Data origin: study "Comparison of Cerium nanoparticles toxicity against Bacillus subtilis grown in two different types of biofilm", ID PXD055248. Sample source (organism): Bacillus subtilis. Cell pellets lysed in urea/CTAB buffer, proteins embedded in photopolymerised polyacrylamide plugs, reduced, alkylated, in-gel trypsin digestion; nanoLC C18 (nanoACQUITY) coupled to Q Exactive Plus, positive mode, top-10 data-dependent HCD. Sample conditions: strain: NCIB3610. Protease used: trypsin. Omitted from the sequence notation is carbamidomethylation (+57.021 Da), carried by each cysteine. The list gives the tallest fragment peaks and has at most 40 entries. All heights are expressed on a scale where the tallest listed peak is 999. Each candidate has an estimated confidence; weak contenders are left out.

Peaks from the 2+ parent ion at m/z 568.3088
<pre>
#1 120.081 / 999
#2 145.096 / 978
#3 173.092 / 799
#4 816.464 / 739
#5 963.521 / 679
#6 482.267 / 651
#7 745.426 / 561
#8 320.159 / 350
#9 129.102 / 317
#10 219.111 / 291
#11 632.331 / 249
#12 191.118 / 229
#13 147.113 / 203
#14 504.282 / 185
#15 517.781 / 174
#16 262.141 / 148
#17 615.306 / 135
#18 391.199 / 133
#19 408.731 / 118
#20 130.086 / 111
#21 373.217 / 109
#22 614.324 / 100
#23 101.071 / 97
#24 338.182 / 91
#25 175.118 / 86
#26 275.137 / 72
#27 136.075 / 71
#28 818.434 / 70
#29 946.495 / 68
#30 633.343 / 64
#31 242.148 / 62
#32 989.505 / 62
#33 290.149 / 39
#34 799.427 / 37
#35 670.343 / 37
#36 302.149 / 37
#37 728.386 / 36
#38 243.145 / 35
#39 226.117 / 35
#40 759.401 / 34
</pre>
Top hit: TAFALQNKDK
Est. probability: 99%
PTMs: none
Molecular formula: C50H82N14O16
Calculated monoisotopic mass: 1134.6033 Da
Cleavages seen: 8 of 9
Observed mass: 1134.603 Da
Assignments: 147.113: y1; 262.141: y2; 745.426: y6; 373.217: y6++; 816.464: y7; 408.731: y7++; 963.521: y8; 482.267: y8++; 517.781: y9++; 173.092: b2; 320.159: b3; 391.199: b4; 504.282: b5; 632.331: b6; 989.505: b9; 129.102: y1-H2O; 130.086: y1-NH3; 799.427: y7-NH3; 946.495: y8-NH3; 302.149: b3-H2O; 614.324: b6-H2O; 615.306: b6-NH3; 728.386: b7-H2O; 145.096: a2; 242.148: int LQ; 243.145: int NK; 290.149: int AFA; 101.071: imm(Q); 120.081: imm(F)